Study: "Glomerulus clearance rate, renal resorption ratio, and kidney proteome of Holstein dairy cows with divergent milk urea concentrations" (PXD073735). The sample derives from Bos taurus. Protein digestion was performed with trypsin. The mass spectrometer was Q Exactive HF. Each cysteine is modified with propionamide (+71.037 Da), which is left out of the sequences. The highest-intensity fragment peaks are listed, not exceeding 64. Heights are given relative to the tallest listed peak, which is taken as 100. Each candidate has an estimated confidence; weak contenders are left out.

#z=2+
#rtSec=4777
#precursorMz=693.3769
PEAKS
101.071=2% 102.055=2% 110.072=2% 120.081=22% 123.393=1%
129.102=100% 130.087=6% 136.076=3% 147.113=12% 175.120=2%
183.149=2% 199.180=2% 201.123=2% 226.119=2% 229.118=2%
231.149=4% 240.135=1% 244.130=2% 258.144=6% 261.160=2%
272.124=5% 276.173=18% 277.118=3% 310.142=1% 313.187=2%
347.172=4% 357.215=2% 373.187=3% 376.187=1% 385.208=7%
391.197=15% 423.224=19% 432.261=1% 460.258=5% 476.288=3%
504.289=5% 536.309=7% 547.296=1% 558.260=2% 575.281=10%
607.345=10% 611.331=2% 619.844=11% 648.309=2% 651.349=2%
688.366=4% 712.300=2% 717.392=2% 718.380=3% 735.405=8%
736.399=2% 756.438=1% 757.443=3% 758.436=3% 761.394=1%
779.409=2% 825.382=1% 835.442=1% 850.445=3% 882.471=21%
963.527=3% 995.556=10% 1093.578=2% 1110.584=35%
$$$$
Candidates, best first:
1. FKDIFQAIFEK (confidence 0.99)
Modifications: none
Elemental formula: C68H100N14O17
Theoretical neutral mass: 1384.7391 Da
Bonds covered: 9 of 10
Organism: Bos taurus
Measured neutral mass: 1384.739 Da
Peak assignments: 101.071 imm Q, 102.055 imm E, 120.081 imm F, 129.102 y1-H2O, 130.087 y1-NH3, 147.113 y1, 201.123 int DI-CO, 229.118 int DI, 244.130 int KD, 258.144 y2-H2O, 261.160 int IF, 276.173 b2, 277.118 int FE, 313.187 int QAI, 347.172 int FQA, 357.215 int KDI, 373.187 b3-H2O, 376.187 int DIF, 391.197 b3, 423.224 y3, 460.258 int IFQA, 536.309 y4, 607.345 y5, 611.331 y10-NH3^2, 619.844 y10^2, 651.349 b5, 717.392 y6-H2O, 718.380 y6-NH3, 735.405 y6, 761.394 b6-H2O, 779.409 b6, 850.445 b7, 882.471 y7, 963.527 b8, 995.556 y8, 1093.578 b9-NH3